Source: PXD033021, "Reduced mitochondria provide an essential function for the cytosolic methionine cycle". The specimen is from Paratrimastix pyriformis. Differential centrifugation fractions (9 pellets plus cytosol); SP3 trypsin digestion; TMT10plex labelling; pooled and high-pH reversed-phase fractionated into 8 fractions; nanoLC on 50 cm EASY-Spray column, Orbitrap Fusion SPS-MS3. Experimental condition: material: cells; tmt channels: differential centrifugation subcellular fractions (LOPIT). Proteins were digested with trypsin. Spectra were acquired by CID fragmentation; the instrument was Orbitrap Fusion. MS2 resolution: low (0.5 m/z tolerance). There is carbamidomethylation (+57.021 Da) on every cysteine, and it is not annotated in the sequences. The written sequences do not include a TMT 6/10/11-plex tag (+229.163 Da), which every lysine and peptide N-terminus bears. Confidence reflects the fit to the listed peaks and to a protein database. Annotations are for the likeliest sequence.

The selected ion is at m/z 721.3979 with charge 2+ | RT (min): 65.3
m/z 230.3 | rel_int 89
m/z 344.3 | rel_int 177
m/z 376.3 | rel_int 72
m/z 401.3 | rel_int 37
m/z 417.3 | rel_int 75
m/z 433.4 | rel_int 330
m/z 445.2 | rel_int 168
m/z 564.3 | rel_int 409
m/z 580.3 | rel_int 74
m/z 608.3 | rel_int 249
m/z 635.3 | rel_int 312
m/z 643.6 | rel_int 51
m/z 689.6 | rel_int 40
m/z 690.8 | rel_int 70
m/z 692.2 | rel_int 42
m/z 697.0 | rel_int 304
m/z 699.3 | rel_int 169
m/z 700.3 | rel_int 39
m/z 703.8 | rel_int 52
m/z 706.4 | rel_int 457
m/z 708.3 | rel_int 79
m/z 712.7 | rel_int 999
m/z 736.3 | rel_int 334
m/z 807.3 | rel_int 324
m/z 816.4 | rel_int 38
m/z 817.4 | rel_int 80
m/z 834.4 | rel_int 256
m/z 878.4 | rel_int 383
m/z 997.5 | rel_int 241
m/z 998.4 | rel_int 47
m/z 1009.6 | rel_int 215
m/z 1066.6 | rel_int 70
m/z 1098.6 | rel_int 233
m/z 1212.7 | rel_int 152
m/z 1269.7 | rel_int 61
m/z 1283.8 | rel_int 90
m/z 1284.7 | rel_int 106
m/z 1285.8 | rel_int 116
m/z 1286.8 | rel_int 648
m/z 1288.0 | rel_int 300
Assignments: 344.3 (b1), 376.3 (y1), 417.3 (a2), 433.4 (y2), 445.2 (b2), 564.3 (y3), 580.3 (a3), 608.3 (b3), 635.3 (y4), 689.6 (y5-NH3), 706.4 (y5), 708.3 (a4), 712.7 (precursor-H2O²⁺), 736.3 (b4), 807.3 (b5), 816.4 (y6-H2O), 817.4 (y6-NH3), 834.4 (y6), 878.4 (b6), 997.5 (y7), 998.4 (y7+i), 1009.6 (b7), 1066.6 (b8), 1098.6 (y8)
Matches:
1) NTYQAAMGK (confident)
Monoisotopic mass: 1440.7801 Da
Matched intensity: 71%
Backbone bonds with an ion: 8 of 8
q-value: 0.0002
Protein: DNA-directed RNA polymerase subunit beta (PAPYR_7509, A0ABQ8UHD9)
Protein positions: 730-738
Taxon: Paratrimastix pyriformis
Observed mass: 1440.781 Da
Residues the ladder does not order: none